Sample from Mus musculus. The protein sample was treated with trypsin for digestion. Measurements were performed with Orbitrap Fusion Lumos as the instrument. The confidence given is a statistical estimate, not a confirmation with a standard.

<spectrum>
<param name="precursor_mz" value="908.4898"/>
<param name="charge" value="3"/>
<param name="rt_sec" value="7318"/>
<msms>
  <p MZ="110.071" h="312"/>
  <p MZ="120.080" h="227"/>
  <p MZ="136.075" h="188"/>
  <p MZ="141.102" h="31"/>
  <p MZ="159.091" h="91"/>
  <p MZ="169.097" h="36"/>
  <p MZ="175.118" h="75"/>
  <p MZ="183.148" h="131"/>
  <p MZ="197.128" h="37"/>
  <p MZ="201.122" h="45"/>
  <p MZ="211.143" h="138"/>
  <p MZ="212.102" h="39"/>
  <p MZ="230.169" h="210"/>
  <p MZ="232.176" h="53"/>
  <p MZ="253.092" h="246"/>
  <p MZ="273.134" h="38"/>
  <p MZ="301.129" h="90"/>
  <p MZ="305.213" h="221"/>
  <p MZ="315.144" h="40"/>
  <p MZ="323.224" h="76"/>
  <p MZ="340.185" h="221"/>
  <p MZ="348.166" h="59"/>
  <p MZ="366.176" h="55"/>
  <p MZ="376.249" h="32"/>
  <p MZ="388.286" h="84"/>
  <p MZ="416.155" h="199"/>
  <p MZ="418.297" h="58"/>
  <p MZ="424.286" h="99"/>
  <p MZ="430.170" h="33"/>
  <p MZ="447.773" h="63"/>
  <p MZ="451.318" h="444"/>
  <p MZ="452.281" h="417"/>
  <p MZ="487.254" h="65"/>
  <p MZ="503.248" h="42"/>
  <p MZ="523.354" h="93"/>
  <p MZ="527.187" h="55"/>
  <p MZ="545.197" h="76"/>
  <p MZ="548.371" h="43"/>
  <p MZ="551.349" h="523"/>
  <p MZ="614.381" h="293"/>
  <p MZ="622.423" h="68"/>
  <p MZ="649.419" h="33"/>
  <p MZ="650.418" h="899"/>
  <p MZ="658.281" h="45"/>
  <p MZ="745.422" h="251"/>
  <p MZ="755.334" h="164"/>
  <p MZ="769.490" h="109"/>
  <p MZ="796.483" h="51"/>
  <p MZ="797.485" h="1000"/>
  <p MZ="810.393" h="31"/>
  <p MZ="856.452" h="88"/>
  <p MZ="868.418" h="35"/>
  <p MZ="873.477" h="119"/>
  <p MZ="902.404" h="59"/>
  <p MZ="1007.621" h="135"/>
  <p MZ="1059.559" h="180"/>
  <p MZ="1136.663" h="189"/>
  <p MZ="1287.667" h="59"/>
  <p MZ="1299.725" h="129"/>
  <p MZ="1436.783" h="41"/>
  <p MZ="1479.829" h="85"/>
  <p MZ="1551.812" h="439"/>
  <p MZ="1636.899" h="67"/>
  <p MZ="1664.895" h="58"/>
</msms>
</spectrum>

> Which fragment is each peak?
110.071: Imm-H; 120.080: Imm-F; 136.075: Imm-Y; 159.091: Imm-W; 183.148: internal-PI-28; 211.143: internal-PI; 253.092: internal-HD; 273.134: internal-YH-28; 301.129: internal-YH; 305.213: tag ion; 315.144: internal-WQ; 340.185: internal-PIE; 366.176: internal-HDI; 416.155: internal-YHD; 424.286: a1; 430.170: internal-EYH; 451.318: y1; 452.281: b1; 487.254: internal-FPIE; 503.248: internal-PIEY; 523.354: a2; 545.197: internal-EYHD; 551.349: b2; 614.381: y2; 622.423: a3; 650.418: b3; 745.422: y3; 755.334: internal-PIEYHD; 769.490: a4; 797.485: b4; 856.452: y4-17; 873.477: y4; 1007.621: b6; 1059.559: y5; 1136.663: b7; 1287.667: y7; 1299.725: b8; 1436.783: b9; 1551.812: b10; 1636.899: a11; 1664.895: b11

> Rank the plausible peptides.
(+304.21)-FVVFPIEYHDIWQMYK(+304.21)
Confidence: confident, 99%